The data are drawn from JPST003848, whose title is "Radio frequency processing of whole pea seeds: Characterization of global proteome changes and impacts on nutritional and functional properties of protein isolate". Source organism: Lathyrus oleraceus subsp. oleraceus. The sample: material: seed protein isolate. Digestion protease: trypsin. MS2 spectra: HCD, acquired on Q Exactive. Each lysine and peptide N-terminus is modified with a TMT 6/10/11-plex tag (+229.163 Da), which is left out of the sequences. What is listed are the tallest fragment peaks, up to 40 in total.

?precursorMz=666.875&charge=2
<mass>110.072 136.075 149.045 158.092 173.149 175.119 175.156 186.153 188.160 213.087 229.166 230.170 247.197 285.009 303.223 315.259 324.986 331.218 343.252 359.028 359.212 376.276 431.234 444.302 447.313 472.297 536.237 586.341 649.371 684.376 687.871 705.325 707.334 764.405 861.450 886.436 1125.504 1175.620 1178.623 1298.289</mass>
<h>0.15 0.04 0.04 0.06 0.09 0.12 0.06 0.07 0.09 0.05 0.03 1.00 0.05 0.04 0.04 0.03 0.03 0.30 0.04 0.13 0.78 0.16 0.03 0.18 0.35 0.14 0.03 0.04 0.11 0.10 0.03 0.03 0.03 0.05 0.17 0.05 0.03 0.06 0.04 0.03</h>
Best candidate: EIPDSDAK, 99%
Modified residues: only the fixed ones; Monoisotopic mass: 1331.7338 Da; Intensity explained: 70%; From protein: Calreticulin (KIW84_064128, A0A9D4WAS3); Organism: Pisum sativum; Neutral mass: 1331.735 Da
Ions assigned: 213.09 = internal PD; 230.17 = cleaved tag; 331.22 = a1; 359.21 = b1; 376.28 = y1; 431.23 = y6^2; 444.30 = a2; 447.31 = y2; 472.30 = b2; 649.37 = y4; 684.38 = b4; 764.41 = y5; 861.45 = y6; 886.44 = b6